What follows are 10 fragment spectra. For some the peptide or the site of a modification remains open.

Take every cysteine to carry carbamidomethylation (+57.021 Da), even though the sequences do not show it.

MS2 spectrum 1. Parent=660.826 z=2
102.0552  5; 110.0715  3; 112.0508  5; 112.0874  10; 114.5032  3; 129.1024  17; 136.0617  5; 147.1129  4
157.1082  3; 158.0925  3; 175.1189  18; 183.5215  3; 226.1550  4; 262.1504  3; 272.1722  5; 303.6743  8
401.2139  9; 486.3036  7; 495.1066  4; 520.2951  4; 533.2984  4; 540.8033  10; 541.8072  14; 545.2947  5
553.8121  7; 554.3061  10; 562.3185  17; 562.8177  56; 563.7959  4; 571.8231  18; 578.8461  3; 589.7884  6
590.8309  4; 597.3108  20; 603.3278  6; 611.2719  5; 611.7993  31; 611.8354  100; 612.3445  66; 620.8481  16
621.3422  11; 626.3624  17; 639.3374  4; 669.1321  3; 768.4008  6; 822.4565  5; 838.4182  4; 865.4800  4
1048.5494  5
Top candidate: no reliable match

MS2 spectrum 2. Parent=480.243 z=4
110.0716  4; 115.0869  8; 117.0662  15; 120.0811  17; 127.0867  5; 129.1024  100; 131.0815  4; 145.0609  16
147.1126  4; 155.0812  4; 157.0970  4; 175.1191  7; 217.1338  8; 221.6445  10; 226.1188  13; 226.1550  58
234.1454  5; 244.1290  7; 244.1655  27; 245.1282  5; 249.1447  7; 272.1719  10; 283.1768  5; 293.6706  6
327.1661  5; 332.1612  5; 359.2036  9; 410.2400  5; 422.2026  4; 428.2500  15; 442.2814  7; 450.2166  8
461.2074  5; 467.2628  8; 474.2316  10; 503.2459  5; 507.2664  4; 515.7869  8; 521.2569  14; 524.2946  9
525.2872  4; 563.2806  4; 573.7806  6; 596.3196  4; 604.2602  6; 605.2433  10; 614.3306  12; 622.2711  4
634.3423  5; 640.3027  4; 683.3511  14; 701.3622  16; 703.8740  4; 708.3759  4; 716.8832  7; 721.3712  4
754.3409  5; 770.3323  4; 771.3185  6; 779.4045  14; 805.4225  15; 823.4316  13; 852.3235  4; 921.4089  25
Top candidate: SGPKPFSAPKPQTS[Phospho]PSPK (high) or SGPKPFSAPKPQT[Phospho]SPSPK (very low)
Same sequence; the site is what is uncertain.
From protein: Adenylyl cyclase-associated protein 1 (CAP1, Q01518)
Order not fixed by the main ion series: S1-G2, P3-P5, P9-K10, P11-S14, P15-S16
Marked peaks for the leading candidate: 147.1126 (y1), 244.1655 (y2), 428.2500 (y4), 921.4089 (y8), 461.2074 (y8++), 573.7806 (y10++), 145.0609 (b2), 467.2628 (b5), 614.3306 (b6), 701.3622 (b7), 129.1024 (y1-H2O), 226.1550 (y2-H2O), 157.0970 (y3-H2O++), 410.2400 (y4-H2O), 823.4316 (y8-H3PO4), 596.3196 (b6-H2O), 683.3511 (b7-H2O), 117.0662 (a2), 283.1768 (internal GPK), 327.1661 (internal PQT), 332.1612 (internal PFS), 120.0811 (Imm-F)

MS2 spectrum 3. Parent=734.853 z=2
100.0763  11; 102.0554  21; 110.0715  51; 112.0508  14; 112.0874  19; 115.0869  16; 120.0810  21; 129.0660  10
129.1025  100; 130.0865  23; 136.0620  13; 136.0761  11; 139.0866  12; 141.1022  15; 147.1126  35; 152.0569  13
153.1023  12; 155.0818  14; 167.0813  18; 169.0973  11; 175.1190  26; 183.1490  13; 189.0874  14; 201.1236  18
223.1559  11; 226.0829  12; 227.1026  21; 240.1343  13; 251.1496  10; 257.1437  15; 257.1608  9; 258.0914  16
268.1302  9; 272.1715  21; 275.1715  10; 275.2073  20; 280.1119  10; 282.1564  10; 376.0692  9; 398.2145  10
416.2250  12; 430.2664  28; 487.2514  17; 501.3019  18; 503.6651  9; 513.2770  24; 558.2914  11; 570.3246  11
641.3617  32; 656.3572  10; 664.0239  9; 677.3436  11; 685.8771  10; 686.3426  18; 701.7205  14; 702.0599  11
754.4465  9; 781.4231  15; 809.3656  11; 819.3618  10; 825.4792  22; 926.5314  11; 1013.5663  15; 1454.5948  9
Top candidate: no peptide assigned

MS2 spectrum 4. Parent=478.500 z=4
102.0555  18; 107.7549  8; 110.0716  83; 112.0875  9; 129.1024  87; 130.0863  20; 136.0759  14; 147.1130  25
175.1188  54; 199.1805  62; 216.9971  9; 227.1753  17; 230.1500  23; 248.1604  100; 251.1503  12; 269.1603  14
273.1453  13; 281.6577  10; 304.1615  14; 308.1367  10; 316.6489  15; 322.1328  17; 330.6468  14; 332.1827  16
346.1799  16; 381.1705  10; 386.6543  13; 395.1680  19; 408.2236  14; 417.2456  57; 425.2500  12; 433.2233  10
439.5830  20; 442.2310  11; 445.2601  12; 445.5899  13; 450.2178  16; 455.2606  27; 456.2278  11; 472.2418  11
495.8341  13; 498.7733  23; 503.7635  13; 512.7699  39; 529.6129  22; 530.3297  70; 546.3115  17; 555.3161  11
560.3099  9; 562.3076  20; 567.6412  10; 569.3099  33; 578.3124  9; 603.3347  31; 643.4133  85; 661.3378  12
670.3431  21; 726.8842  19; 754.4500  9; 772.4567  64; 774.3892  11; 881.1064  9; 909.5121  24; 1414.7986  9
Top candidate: unassigned

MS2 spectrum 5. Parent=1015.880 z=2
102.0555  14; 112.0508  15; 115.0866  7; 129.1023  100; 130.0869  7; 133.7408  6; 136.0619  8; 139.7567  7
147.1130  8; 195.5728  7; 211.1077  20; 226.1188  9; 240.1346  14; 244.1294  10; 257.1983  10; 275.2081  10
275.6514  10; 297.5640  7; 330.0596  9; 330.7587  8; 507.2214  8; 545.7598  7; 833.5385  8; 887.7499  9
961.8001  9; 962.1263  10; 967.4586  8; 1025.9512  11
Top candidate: none found

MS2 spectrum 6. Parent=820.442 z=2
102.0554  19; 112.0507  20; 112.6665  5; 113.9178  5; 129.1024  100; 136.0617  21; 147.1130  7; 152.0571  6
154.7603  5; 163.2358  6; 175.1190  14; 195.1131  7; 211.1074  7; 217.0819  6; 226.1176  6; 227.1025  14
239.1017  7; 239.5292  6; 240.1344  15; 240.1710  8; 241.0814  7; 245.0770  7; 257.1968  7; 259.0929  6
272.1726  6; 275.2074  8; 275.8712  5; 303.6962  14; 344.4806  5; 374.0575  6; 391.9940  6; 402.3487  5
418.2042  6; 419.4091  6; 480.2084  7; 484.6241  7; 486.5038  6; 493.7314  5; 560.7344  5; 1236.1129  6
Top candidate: unidentified

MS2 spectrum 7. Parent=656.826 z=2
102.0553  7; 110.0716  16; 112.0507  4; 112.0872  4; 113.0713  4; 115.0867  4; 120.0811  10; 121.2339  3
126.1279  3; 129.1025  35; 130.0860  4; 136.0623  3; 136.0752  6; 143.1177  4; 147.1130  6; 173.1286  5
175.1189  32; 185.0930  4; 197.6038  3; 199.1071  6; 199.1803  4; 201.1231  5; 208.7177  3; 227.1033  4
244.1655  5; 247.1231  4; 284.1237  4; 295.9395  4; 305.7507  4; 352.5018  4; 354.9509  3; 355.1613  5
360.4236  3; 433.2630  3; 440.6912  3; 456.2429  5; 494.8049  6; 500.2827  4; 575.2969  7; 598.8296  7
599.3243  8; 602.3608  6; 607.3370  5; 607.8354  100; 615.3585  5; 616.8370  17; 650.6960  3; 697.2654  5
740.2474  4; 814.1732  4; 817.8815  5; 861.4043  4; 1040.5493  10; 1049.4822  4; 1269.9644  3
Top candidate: no peptide assigned

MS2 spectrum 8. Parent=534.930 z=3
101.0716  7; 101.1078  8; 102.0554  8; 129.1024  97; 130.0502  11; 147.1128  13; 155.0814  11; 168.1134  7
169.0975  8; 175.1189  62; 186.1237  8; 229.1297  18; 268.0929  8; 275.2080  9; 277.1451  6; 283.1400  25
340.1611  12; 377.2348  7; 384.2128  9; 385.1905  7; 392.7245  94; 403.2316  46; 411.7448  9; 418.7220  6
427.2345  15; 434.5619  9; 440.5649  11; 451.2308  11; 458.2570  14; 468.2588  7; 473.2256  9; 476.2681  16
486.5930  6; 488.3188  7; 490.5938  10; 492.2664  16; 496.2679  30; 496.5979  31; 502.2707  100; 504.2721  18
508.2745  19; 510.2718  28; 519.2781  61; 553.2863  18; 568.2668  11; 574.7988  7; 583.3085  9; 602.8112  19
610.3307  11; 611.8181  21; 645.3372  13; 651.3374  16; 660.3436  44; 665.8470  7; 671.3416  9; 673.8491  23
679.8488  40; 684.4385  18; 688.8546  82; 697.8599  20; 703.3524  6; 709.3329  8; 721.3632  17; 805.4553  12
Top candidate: KGPGQPSS[Phospho]PQRLDR (high)
From protein: CD2 antigen cytoplasmic tail-binding protein 2 (CD2BP2, O95400)
Order not fixed by the main ion series: K1-G2, P3-Q5, P6-S8, P9-R11, L12-D13
Marked peaks: 175.1189 (y1), 403.2316 (y3), 392.7245 (y6++), 568.2668 (y9++), 709.3329 (y12++), 473.2256 (y12+++), 186.1237 (b2), 468.2588 (b5), 384.2128 (y6-NH3++), 427.2345 (y7-H3PO4++), 519.2781 (y9-H3PO4++), 583.3085 (y10-H3PO4++), 611.8181 (y11-H3PO4++), 660.3436 (y12-H3PO4++), 688.8546 (y13-H3PO4++), 168.1134 (b2-H2O), 169.0975 (b2-NH3), 451.2308 (b5-NH3), 721.3632 (b8-H3PO4), 665.8470 (b13-H3PO4++), 101.1078 (a1), 502.2707 (p-H3PO4+++), 155.0814 (internal GP), 283.1400 (internal PGQ), 340.1611 (internal GPGQ), 610.3307 (internal PQRLD), 101.0716 (Imm-Q)

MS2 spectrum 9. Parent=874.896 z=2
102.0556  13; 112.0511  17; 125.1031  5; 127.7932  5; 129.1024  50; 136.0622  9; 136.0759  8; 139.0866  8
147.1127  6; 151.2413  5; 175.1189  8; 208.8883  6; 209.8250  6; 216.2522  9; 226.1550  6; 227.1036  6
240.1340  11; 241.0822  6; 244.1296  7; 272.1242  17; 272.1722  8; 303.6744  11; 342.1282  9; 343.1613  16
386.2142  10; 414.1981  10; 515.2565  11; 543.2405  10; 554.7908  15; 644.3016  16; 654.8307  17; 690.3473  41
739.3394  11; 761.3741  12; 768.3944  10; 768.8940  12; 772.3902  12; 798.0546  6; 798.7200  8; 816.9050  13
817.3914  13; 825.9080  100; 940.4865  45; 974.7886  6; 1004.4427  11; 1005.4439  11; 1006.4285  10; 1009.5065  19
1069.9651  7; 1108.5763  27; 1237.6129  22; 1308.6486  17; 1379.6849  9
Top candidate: none found

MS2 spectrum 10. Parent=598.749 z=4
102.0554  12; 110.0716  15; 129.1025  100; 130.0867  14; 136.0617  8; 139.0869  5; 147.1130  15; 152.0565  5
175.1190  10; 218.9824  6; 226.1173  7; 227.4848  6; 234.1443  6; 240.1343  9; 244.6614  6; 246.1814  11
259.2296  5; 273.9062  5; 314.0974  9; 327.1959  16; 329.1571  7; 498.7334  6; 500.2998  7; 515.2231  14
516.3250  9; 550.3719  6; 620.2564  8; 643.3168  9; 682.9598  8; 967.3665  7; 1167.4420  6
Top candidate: no peptide assigned

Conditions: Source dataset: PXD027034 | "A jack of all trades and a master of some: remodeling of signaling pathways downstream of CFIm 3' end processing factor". The specimen is from Homo sapiens. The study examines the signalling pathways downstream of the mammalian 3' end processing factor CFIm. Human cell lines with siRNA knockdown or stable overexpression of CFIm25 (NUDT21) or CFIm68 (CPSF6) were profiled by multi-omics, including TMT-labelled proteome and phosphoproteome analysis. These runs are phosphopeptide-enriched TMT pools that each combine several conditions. Urea lysis, reduction and alkylation, Lys-C/trypsin digestion, C18 desalting, TMT 6-plex labelling, IMAC phosphopeptide enrichment; nano-LC C18 90 min gradient, Q Exactive HF, top-10 data-dependent acquisition. Acquisition was done on Q Exactive HF.